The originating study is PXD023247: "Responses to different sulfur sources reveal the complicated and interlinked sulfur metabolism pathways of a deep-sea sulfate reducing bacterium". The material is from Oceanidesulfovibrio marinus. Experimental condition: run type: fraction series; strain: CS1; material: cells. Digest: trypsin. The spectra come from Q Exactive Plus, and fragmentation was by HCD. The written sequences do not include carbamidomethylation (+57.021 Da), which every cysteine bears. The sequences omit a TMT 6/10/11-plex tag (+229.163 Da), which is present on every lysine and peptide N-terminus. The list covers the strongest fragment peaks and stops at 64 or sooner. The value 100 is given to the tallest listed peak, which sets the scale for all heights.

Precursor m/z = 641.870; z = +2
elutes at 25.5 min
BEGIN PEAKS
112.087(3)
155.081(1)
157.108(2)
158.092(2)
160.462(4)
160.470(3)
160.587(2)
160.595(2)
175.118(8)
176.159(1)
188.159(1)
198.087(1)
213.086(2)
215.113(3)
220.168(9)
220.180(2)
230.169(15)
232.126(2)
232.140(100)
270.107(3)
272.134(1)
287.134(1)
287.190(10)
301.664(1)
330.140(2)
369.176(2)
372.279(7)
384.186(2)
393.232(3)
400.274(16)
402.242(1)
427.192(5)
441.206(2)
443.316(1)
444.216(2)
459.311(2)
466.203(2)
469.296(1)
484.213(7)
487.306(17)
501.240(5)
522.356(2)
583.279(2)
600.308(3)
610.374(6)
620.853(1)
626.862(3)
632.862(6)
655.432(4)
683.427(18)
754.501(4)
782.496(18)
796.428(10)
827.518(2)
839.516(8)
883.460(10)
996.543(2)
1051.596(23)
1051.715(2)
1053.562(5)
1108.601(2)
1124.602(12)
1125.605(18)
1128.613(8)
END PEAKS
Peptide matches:
1. GISPVVGPDGR [0.99]
Mods: only the fixed ones
Molecular formula: C53[13C]4H96N15[15N]O17
Calculated monoisotopic mass: 1281.7244 Da
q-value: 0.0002
Measured neutral mass: 1281.725 Da
Order not fixed by the main ion series: P4-V5, P8-D9
Peaks accounted for:
  112.087 immonium R-NH3
  155.081 int GP
  157.108 y1-H2O
  158.092 y1-NH3
  175.118 y1
  213.086 int PD
  215.113 y2-NH3
  230.169 cleaved tag
  232.140 y2
  270.107 int GPD
  287.190 b1
  330.140 y3-NH3
  369.176 int VGPD
  372.279 a2
  400.274 b2
  427.192 y4-NH3
  444.216 y4
  459.311 a3
  469.296 b3-H2O
  484.213 y5-NH3
  487.306 b3
  501.240 y5
  583.279 y6-NH3
  600.308 y6
  632.862 precursor-H2O(2+)
  655.432 a5
  683.427 b5
  754.501 a6
  782.496 b6
  796.428 y8
  839.516 b7
  883.460 y9
  996.543 y10
  1051.596 b9